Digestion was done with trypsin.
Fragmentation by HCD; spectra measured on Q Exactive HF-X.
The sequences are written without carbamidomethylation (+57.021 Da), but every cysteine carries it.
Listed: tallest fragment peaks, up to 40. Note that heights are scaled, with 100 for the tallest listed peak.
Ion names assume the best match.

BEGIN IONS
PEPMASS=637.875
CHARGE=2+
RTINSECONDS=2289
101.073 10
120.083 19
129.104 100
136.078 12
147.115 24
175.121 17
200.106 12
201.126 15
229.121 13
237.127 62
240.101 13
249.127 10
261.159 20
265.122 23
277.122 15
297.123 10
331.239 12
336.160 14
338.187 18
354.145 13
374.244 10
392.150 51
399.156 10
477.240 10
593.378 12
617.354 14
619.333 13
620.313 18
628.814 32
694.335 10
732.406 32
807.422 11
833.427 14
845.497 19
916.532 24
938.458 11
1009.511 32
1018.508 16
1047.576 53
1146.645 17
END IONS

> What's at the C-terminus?
Arginine (R)

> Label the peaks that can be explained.
1047.576 y10
732.406 y7
916.532 y9
845.497 y8
1146.645 y11
175.121 y1

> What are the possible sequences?
KVMAINSGSLVR
Confidence: confident

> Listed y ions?
y1, y7, y8, y9, y10 and y11.